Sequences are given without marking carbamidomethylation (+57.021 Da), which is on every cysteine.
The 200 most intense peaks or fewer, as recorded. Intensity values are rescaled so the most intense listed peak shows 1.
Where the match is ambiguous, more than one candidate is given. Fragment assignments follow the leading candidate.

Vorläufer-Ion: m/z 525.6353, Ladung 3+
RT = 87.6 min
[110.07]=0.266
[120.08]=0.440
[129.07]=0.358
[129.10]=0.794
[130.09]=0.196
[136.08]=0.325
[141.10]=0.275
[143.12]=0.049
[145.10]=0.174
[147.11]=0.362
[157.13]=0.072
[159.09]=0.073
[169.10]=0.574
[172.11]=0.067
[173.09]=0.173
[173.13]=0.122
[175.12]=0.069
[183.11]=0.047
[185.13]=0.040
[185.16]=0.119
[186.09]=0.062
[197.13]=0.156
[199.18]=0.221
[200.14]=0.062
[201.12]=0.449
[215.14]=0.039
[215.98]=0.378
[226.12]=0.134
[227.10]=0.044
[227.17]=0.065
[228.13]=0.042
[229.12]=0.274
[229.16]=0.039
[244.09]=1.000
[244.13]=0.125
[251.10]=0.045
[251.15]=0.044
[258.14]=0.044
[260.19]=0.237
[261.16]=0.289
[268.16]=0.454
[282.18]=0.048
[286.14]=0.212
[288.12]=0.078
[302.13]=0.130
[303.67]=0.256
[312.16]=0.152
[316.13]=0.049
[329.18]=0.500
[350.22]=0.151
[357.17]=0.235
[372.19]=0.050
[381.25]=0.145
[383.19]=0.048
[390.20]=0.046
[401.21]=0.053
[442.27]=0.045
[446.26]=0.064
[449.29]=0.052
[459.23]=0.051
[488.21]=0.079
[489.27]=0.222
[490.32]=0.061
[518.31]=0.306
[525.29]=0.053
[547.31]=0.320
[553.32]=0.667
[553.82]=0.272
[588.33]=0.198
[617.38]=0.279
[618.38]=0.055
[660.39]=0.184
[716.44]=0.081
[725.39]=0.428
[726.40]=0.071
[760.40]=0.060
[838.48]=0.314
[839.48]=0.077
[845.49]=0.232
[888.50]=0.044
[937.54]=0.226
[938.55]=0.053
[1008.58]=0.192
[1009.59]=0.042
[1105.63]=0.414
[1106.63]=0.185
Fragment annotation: 147.11 y1 +K, 261.16 y2 +N, 390.20 y3 +E, 489.27 y4 +V, 588.33 y5 +V, 725.39 y6 +H, 838.48 y7 +L, 937.54 y8 +V, 1008.58 y9 +A, 1105.63 y10 +P, 553.32 y10(2+), 129.07 b2 +AG, 244.09 b3 +D, 357.17 b4 +I, 129.10 y1-18, 130.09 y1-17, 244.13 y2-17, 372.19 y3-18, 329.18 a4, 268.16 int PAV, 282.18 int IPA, 286.14 int GDI, 350.22 int VLH, 381.25 int IPAV, 449.29 int VLHV, 518.31 int PAVLH, 617.38 int PAVLHV, 110.07 immonium H, 553.82 y10(2+)+i, 618.38 int PAVLHV+i, 726.40 y6+i, 839.48 y7+i, 938.55 y8+i, 1106.63 y10+i
Interpretation: AGDIIPAVLHVVENK (high)
Mods: none; Calculated mass: 1573.8828 Da; Mass error: +0.8 ppm; Intensity explained: 57%; Neutral mass: 1573.884 Da
Likely interfering peptide: TAEWIEGQITADLK/3 at m/z 525.61, with 173.09 b2, 260.19 y2, 302.13 b3, 446.26 y4, 488.21 b4, 547.31 y5, 660.39 y6

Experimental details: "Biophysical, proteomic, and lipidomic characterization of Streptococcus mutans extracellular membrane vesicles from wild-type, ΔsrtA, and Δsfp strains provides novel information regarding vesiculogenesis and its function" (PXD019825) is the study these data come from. The biological material was derived from Streptococcus mutans serotype C. Experimental condition: material: cytoplasmic membrane; medium: Terleckyj defined medium; genotype: wild type. The enzyme used for digestion was trypsin. Spectra from Q Exactive HF.